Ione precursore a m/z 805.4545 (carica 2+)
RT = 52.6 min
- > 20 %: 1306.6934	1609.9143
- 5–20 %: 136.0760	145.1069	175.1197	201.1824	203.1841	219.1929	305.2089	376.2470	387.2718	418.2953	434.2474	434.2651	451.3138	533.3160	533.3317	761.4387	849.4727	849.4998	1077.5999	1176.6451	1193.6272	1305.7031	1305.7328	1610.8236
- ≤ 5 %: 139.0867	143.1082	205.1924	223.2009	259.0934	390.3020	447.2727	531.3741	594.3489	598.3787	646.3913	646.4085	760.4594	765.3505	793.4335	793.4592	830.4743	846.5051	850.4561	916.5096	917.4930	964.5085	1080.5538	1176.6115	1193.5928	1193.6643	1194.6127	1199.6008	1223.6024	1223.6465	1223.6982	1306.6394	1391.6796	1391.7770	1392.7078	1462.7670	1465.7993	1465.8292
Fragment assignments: 175.1197 y1 +R | 387.2718 y3 +LV | 849.4727 y7 | 964.5085 y8 +D | 1077.5999 y9 +L | 1176.6451 y10 +V | 434.2474 b1 +[iTRAQ8plex]-E | 533.3160 b2 +V | 646.4085 b3 +L | 761.4387 b4 +D | 1223.6465 b8 | 1609.9143 precursor
Match: [iTRAQ8plex]-EVLDSFLDLVR
Est. probability: 0.99
Other candidates: none close
Elemental formula: C66[13C]7H120N17[15N]O22; Monoisotopic mass: 1608.9030 Da; Precursor error: -5.3 ppm; Matched intensity: 41%; Bond coverage: 6 of 10; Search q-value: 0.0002; Protein: Amino acid transporter (SLC1A5, A0ABI8AG47); Precursor neutral mass: 1608.894 Da; Residues the ladder does not order: S5-D8, L9-V10

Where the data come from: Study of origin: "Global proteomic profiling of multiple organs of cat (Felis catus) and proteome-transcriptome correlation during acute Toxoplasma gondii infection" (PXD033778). Sample: Felis catus. Experimental condition: time: 7 days post-infection. Proteins were digested with trypsin. The mass spectrometer was TripleTOF 5600.